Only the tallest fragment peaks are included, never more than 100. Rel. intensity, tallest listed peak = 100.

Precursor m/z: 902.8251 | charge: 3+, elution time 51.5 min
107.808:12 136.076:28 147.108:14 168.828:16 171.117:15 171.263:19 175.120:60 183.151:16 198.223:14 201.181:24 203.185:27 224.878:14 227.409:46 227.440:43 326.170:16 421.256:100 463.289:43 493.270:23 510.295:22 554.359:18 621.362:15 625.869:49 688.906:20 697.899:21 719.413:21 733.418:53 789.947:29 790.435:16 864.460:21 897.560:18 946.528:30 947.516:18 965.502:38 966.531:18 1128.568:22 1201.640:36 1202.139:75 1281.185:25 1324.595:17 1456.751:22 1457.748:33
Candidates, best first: {"(+304.21)-M(+57.02)K(+304.21)PLDGSALYTGSALDFVR": "90%"}
Modified residues: an iTRAQ 8-plex tag on the N-terminus, carbamidomethylation on M1 and an iTRAQ 8-plex tag on K2
Monoisotopic mass: 2705.4672 Da
Backbone bonds with an ion: 10 of 18
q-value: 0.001
Precursor neutral mass: 2705.453 Da
Order taken from the database: P3-D5, G6-S7, G12-D16, F17-V18
Fragment ions: Y immonium = 136.076, y1 = 175.120, internal PLD = 326.170, y3 = 421.256, b2^2 = 463.289, b1 = 493.270, b5^2 = 625.869, b7-18^2 = 688.906, b7^2 = 697.899, b8^2 = 733.418, b9^2 = 789.947, y8 = 864.460, y9 = 965.502, y10 = 1128.568, y14 = 1456.751, y14 iso1 = 1457.748

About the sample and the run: The sample was taken from Capra hircus. The sample: strain: Anhui white goat; material: ovary; itraq mix: prepubertal and pubertal ovaries. Digest: trypsin. Instrument = Q Exactive HF.